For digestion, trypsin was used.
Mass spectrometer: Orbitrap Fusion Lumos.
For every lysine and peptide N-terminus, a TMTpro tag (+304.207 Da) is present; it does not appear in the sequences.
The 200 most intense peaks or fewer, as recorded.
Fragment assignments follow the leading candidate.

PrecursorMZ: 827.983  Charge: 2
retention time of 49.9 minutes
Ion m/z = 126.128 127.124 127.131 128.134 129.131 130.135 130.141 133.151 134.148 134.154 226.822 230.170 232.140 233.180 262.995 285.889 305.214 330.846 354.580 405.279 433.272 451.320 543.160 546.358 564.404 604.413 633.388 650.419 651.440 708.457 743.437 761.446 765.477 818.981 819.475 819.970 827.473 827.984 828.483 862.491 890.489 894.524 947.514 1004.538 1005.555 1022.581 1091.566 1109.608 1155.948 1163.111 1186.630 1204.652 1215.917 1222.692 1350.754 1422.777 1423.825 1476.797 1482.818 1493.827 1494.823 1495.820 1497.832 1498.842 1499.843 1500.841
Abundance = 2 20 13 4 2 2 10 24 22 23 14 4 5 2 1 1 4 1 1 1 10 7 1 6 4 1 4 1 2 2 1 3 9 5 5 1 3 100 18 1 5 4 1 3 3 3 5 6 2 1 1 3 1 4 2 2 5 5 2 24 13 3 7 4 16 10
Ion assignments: y1 451.32, y2 564.40, y3 651.44, y4 708.46, y5 765.48, y6 894.52, y7 1022.58, y8 1109.61, y9 1222.69, b1 433.27, b2 546.36, b3 633.39, b4 761.45, b5 890.49, b6 947.51, b7 1004.54, b8 1091.57, b9 1204.65, y7-NH3 1005.56, b4-H2O 743.44, b9-H2O 1186.63, a1 405.28, a5 862.49, parent-H2O^2+ 818.98, parent-NH3^2+ 819.48, parent^2+ 827.98, tag ion 305.21, reporter 126.13, reporter 127.12, reporter 127.13, reporter 128.13, reporter 129.13, reporter 130.14, reporter 130.14, reporter 133.15, reporter 134.15, reporter 134.15, parent-NH3^2+ M+1 819.97, parent^2+ M+1 828.48
Peptide: QLSQEGGSLK, probability 99%
Mods: only the fixed ones
Calculated monoisotopic mass: 1653.9547 Da
Backbone bonds with an ion: 9 of 9
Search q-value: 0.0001